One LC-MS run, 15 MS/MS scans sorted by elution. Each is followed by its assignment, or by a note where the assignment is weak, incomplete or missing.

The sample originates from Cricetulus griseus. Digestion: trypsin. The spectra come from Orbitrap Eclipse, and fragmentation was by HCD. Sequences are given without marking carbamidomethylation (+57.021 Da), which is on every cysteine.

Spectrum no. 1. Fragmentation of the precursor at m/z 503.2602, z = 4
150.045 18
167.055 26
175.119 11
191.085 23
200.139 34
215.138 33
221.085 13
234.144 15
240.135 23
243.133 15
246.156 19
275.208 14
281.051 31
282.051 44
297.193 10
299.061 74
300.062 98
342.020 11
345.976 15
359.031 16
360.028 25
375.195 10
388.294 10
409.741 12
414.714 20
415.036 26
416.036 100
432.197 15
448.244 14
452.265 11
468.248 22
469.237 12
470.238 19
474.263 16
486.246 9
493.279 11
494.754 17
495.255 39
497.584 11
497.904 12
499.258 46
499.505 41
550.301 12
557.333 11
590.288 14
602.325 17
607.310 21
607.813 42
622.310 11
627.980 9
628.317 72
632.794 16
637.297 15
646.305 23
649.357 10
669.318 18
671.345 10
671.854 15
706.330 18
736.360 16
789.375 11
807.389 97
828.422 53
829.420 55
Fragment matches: 175.119 y1 +R, 246.156 y2 +A, 375.195 y3 +E, 474.263 y4 +V, 602.325 y5 +Q, 828.422 y7 +PE, 414.714 y7++, 607.310 y11++, 627.980 y17+++, 469.237 b4, 669.318 b6 +AE, 470.238 b13+++, 829.420 y7 13C
Suggested sequence: KPQDAEKDAAKPEQVEAR 0.90
Formula: C84H140N26O31; Mass error: -3.0 ppm; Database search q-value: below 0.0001

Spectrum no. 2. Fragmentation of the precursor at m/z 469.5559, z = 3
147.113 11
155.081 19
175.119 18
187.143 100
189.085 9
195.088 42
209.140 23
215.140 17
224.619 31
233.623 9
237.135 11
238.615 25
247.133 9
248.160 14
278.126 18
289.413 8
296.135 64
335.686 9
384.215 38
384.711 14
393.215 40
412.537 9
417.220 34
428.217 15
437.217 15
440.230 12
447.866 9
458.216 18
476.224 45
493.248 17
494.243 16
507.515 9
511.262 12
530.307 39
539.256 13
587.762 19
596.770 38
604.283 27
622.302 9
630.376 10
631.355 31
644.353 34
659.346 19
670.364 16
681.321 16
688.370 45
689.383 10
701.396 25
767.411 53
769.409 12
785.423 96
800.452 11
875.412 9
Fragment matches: 147.113 y1 +K, 248.160 y2 +T, 681.321 y6, 875.412 y8 +GH, 539.256 y10++ +TT, 596.770 y11++ +D, 215.140 b2 +TL, 587.762 y11-H2O++, 187.143 a2
Suggested sequence: TLDTTGHMSSQTK 0.99
Formula: C56H95N17O23S; Mass error: -3.5 ppm; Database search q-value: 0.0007
Likely also present: GHTPTQPGTLNQR, charge 3, m/z 469.58; its peaks: 175.119 y1, 195.088 b2, 296.135 b3, 417.220 y3, 530.307 y4, 631.355 y5, 688.370 y6, 785.423 y7

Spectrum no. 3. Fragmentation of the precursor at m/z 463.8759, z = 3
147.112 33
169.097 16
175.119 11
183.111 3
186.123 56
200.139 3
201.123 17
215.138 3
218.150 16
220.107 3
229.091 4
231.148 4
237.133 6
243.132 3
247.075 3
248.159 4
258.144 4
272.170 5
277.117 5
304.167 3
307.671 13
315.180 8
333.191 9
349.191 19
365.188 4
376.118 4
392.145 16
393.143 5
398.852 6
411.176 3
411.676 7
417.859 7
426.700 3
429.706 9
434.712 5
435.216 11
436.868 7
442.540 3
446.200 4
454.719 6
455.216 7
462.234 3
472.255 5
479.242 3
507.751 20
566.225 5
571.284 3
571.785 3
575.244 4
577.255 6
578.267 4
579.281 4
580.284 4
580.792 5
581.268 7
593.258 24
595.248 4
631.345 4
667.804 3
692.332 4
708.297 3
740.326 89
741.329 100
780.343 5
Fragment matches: 175.119 y1 +R, 272.170 y2 +P, 307.671 y5++ +GER, 365.188 y6++ +D, 429.706 y7++ +E, 479.242 y8++ +V, 507.751 y9++ +G, 581.268 y10++ +M[Oxidation], 229.091 b3 +GGN, 442.540 precursor-CH4SO+++
Suggested sequence: GGNM[Oxidation]GVEDGERPR 0.90
Formula: C53H88N20O22S; Mass error: -3.2 ppm; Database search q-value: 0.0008
Likely also present: GKFEDMAK, charge 2, m/z 463.23; its peaks: 147.112 y1, 186.123 b2, 218.150 y2, 333.191 b3, 349.191 y3, 462.234 b4, 593.258 y5, 708.297 b6, 740.326 y6

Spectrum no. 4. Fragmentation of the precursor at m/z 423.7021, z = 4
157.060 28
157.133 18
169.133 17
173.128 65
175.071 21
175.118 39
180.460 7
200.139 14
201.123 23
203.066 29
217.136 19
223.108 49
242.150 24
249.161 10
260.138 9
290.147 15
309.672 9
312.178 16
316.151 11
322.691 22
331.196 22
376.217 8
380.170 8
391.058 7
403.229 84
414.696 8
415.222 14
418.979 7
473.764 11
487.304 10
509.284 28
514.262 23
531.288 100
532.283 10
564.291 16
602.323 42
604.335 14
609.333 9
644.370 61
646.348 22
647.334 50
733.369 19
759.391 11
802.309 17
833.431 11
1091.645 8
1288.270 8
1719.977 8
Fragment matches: 175.118 y1 +R, 290.147 y2 +D, 403.229 y3 +L, 532.283 y4 +E, 242.150 b2 +QI, 514.262 y4-H2O
Suggested sequence: QISQMADDTVAELDR 0.90
Formula: C68H114N20O28S; Mass error: -2.3 ppm; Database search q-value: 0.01

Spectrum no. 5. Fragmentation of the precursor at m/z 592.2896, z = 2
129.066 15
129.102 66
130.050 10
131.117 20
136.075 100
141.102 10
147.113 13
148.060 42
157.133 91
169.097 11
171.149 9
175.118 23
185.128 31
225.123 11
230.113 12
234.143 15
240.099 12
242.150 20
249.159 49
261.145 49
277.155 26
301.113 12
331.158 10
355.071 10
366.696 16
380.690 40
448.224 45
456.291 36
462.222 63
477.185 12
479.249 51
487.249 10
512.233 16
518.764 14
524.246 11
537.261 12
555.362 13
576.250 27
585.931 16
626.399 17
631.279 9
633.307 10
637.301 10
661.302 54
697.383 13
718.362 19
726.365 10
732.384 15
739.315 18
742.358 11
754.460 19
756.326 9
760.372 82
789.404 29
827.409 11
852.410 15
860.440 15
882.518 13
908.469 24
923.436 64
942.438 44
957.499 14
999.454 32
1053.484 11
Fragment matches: 147.113 y1 +K, 234.143 y2 +S, 512.233 y4 +YD, 726.365 y6 +TL, 827.409 y7 +T, 942.438 y8 +D, 242.150 b2 +LQ, 129.102 y1-H2O, 331.158 y3-H2O, 1053.484 y9-NH3, 225.123 b2-NH3, 136.075 immonium Y
Suggested sequence: LQDTTLYDSK 0.90
Formula: C51H82N12O20; Mass error: -10.3 ppm; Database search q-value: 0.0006

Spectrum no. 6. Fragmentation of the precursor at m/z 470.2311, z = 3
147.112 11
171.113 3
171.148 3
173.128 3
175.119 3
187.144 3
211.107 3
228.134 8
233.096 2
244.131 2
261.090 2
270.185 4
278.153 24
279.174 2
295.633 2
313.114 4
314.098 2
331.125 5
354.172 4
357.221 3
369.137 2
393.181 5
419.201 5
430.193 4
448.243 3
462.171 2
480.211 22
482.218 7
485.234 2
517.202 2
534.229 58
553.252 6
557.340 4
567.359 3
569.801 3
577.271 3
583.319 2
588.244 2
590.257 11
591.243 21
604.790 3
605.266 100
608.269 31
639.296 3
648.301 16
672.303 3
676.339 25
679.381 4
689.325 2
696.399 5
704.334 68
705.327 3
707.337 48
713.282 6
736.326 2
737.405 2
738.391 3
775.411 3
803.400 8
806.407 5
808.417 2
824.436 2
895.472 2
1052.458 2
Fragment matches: 175.119 y1 +R, 482.218 y3 +CF, 553.252 y4 +A, 713.282 y5 +C, 1052.458 y8 +PLE, 604.790 y9++ +R, 648.301 y10++ +S, 357.221 b3 +LSR, 567.359 b5 +PL, 696.399 b6 +E, 233.096 y3-NH3++, 639.296 y10-H2O++, 679.381 b6-NH3, 173.128 a2
Suggested sequence: LSRPLECACFR 0.90
Formula: C59H97N19O17S2; Mass error: -2.6 ppm; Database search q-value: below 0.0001
Likely also present: RFDDAVVQSDMK, charge 3, m/z 470.89; its peaks: 147.112 y1, 278.153 y2, 393.181 y3, 419.201 b3, 480.211 y4, 534.229 b4, 605.266 b5, 608.269 y5, 704.334 b6, 707.337 y6, 803.400 b7, 806.407 y7

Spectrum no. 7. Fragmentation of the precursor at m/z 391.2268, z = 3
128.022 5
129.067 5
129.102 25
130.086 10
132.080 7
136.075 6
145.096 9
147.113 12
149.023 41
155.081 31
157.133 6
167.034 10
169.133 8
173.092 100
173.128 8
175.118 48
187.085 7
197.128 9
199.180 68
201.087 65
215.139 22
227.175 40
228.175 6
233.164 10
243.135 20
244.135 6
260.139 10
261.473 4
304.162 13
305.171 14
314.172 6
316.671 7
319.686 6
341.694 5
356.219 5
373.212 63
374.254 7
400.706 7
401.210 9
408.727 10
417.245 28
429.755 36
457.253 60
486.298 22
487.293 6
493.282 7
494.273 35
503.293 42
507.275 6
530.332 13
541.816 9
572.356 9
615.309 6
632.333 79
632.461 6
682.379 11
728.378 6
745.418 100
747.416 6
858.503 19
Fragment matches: 175.118 y1 +R, 374.254 y3 +AK, 503.293 y4 +E, 632.333 y5 +E, 316.671 y5++, 745.418 y6 +L, 373.212 y6++, 858.503 y7 +L, 429.755 y7++, 486.298 y8++ +L, 201.087 b2 +AE, 314.172 b3 +L, 615.309 y5-NH3, 541.816 y9-H2O++, 173.092 a2, 199.180 int. LL-CO, 215.139 int. EL-CO, 227.175 int. LL, 243.135 int. EL, 356.219 int. ELL
Suggested sequence: AELLLEEAKR 0.99
Formula: C51H90N14O17; Mass error: -1.9 ppm; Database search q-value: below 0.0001

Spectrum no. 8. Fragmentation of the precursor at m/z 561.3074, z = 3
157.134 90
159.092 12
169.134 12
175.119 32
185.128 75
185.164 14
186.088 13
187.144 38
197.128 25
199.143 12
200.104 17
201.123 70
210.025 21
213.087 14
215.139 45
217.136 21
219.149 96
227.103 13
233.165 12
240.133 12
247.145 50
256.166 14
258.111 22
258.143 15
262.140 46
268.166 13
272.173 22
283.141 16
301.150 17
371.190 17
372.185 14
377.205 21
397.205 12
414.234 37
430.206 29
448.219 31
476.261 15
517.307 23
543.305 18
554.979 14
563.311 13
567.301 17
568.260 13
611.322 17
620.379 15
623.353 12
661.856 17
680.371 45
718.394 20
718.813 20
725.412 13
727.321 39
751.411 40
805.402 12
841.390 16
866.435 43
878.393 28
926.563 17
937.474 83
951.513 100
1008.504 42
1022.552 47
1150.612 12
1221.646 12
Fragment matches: 725.412 y6, 951.513 y8 +PE, 476.261 y8++, 1022.552 y9 +A, 1150.612 y10 +Q, 1221.646 y11 +A, 611.322 y11++, 661.856 y12++ +T, 718.394 y13++ +L, 247.145 b2 +VF, 567.301 y10-NH3++, 219.149 a2, 283.141 int. TAQ-H2O, 301.150 int. TAQ, 372.185 int. TAQA, 414.234 int. LTAQ
Suggested sequence: VFLTAQAPELSSYKK 0.99
Formula: C78H124N18O23; Mass error: -4.9 ppm; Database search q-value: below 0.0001
Likely also present: LAADAGTFLSR, charge 2, m/z 561.30; its peaks: 175.119 y1, 185.128 b2, 256.166 b3, 371.190 b4, 623.353 y5, 680.371 y6, 751.411 y7, 866.435 y8, 937.474 y9, 1008.504 y10

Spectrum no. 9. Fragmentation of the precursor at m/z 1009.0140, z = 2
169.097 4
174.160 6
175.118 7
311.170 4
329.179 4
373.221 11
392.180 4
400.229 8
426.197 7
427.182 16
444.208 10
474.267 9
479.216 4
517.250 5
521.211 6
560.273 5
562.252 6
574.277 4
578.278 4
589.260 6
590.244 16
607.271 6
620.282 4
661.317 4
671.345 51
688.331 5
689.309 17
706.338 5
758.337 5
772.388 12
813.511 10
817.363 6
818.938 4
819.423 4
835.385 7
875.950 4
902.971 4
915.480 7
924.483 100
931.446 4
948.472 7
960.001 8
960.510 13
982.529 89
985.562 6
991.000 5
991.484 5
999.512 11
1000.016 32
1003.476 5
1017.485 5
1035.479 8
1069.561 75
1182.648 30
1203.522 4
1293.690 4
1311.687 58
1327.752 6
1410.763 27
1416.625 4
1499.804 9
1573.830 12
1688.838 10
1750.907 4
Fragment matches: 175.118 y1 +R, 400.229 y3 +PQ, 671.345 y6 +PSS, 772.388 y7 +T, 982.529 y9 +PL, 1069.561 y10 +S, 1182.648 y11 +L, 1311.687 y12 +E, 1410.763 y13 +V, 1573.830 y14 +Y, 1688.838 y15 +D, 329.179 b3 +QSL, 444.208 b4 +D, 607.271 b5 +Y, 706.338 b6 +V, 835.385 b7 +E, 948.472 b8 +L, 1293.690 y12-H2O, 311.170 b3-H2O, 426.197 b4-H2O, 427.182 b4-NH3, 589.260 b5-H2O, 590.244 b5-NH3, 688.331 b6-H2O, 689.309 b6-NH3, 817.363 b7-H2O, 931.446 b8-NH3, 1017.485 b9-H2O, 1000.016 precursor-H2O++, 392.180 int. LDY, 479.216 int. SLDY
Suggested sequence: QSLDYVELSPLTPSSPQR 0.99
Formula: C88H141N23O31; Mass error: -1.5 ppm; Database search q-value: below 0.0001

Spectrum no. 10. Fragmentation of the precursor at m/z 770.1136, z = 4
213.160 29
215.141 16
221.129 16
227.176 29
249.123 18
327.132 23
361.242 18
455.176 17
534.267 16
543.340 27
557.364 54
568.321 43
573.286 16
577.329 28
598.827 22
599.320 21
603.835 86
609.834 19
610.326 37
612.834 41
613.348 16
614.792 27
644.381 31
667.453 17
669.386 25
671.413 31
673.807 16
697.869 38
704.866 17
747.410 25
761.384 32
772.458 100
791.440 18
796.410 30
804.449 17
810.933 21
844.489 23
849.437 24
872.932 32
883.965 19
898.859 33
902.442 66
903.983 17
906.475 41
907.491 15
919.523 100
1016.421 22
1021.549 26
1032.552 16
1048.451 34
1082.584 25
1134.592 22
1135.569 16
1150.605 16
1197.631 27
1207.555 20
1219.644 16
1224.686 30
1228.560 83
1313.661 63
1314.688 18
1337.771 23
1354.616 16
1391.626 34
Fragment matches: 906.475 y7, 1134.592 y9 +DI, 697.869 y11++ +FL, 747.410 y12++ +V, 903.983 y15++ +AEL
Suggested sequence: GGGYESEDAYQNAELVFLDIHNIHVMR 0.60

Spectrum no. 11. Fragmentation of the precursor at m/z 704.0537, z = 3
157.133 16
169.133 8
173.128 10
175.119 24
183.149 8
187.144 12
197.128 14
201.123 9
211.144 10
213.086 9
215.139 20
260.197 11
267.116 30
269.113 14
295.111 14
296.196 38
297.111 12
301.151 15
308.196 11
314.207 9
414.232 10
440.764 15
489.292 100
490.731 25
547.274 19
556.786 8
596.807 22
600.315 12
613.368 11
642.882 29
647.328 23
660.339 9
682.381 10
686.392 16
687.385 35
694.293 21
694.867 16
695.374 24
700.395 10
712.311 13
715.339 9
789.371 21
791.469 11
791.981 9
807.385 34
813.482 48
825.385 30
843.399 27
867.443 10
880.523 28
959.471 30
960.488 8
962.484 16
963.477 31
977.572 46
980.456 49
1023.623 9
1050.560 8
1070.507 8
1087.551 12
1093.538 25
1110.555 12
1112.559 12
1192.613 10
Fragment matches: 175.119 y1 +R, 660.339 y6, 789.371 y7 +E, 959.471 y9 +GL, 1087.551 y10 +Q, 700.395 b6, 813.482 b7 +L, 1023.623 b9 +PL, 1070.507 y10-NH3, 682.381 b6-H2O
Suggested sequence: RLETVTLPLQGLEDLAADR 0.90
Formula: C91H156N26O31; Mass error: -1.8 ppm; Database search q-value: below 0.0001

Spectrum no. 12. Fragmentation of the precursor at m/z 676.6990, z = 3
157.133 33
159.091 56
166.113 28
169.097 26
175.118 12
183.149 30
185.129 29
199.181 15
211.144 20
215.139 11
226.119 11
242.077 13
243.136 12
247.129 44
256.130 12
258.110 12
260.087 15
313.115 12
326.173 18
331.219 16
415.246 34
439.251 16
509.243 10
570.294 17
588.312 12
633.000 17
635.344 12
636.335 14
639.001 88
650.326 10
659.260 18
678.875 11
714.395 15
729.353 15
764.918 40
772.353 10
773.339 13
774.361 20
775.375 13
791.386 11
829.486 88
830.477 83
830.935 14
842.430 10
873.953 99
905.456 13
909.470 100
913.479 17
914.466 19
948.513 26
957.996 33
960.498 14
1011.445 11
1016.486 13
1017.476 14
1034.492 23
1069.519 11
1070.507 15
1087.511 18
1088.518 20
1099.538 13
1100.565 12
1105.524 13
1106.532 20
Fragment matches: 175.118 y1 +R, 331.219 y2 +R, 166.113 y2++, 678.875 y11++, 714.395 y12++ +A, 764.918 y13++ +T, 873.953 y15++ +SM, 909.470 y16++ +A, 957.996 y17++ +P, 639.001 y17+++, 211.144 b2 +IP, 183.149 a2, 256.130 int. PAS
Suggested sequence: IPASMTAEELALEILDRR 0.90
Formula: C87H150N24O29S; Mass error: +1.5 ppm; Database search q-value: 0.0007

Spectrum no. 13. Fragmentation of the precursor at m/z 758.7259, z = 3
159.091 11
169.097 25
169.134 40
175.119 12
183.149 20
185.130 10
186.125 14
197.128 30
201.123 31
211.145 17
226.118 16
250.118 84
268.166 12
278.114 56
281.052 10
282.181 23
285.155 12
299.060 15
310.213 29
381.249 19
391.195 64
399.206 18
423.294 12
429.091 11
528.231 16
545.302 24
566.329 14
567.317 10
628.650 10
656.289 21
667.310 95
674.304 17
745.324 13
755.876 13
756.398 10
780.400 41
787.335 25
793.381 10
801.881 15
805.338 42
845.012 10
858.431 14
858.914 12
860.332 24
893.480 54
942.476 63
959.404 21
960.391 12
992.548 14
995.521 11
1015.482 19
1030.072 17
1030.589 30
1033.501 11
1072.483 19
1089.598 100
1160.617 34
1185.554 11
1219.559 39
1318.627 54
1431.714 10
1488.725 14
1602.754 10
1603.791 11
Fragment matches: 667.310 y5, 780.400 y6 +L, 893.480 y7 +I, 992.548 y8 +V, 1089.598 y9 +P, 545.302 y9++, 1160.617 y10 +A, 674.304 b6, 805.338 b7 +M, 1015.482 b9 +PL, 528.231 b5-H2O, 656.289 b6-H2O, 787.335 b7-H2O, 201.123 a2, 268.166 int. VAP, 310.213 int. PLV, 381.249 int. PLVA, 423.294 int. PVIL
Suggested sequence: EVTDTQMPLVAPVILPEMYK 0.90
Formula: C103H168N22O31S2; Mass error: -5.6 ppm; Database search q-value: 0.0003

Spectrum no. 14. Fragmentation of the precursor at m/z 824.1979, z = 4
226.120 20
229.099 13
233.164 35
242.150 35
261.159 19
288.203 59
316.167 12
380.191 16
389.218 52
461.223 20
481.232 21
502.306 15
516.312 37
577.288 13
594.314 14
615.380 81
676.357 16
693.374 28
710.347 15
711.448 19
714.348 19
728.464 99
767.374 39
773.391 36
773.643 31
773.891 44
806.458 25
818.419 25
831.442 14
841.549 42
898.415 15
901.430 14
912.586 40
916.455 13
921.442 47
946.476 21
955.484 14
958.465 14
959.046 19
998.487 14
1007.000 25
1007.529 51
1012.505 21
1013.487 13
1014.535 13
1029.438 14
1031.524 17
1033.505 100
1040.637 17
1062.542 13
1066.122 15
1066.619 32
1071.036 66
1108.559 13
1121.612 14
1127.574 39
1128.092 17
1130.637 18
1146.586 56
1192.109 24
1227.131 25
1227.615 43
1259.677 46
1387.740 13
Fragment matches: 288.203 y2 +LR, 516.312 y4 +LD, 615.380 y5 +V, 728.464 y6 +L, 841.549 y7 +I, 912.586 y8 +A, 1040.637 y9 +Q, 959.046 y17++, 1066.122 y19++ +TL, 1130.637 y20++ +E, 380.191 b3 +ELH, 921.442 b8, 461.223 b8++, 1007.000 b18++, 1071.036 b19++ +Q, 714.348 b19+++, 1127.574 b20++ +L, 1227.131 b22++ +QA, 818.419 b22+++, 711.448 y6-NH3, 1121.612 y20-H2O++, 998.487 b18-NH3++, 242.150 int. QI, 1066.619 y19++ 13C
Suggested sequence: ELHLGENQIETLGAEHLQQLQAILVLDLR 0.99
Formula: C145H241N41O46; Mass error: -4.7 ppm; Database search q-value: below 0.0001
Likely also present: FLQLLSDLEELEAK, charge 2, m/z 824.44; its peaks: 261.159 b2, 389.218 b3, 831.442 y7, 946.476 y8, 1033.505 y9, 1146.586 y10, 1259.677 y11

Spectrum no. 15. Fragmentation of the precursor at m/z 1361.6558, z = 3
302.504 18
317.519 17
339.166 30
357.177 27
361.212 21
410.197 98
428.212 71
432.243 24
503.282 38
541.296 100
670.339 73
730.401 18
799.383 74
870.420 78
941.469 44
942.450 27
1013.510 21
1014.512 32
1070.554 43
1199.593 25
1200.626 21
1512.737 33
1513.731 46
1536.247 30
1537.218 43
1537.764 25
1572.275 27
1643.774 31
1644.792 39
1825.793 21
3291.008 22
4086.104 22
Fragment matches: 361.212 y3 +DVK, 432.243 y4 +A, 503.282 y5 +A, 730.401 y7 +QV, 1013.510 y10 +PAD, 1070.554 y11 +G, 1199.593 y12 +E, 1512.737 y15 +GQQ, 1643.774 y16 +M, 1536.247 y29++, 357.177 b4, 428.212 b5 +A, 541.296 b6 +L, 670.339 b7 +E, 799.383 b8 +E, 870.420 b9 +A, 941.469 b10 +A, 339.166 b4-H2O, 410.197 b5-H2O, 1513.731 y15 13C
Suggested sequence: [Acetyl]-AAATALEEAAAPLDALCGLVQDFVMGQQEGPADQVAADVK 0.90
Formula: C175H280N46O62S2; Mass error: -3.8 ppm; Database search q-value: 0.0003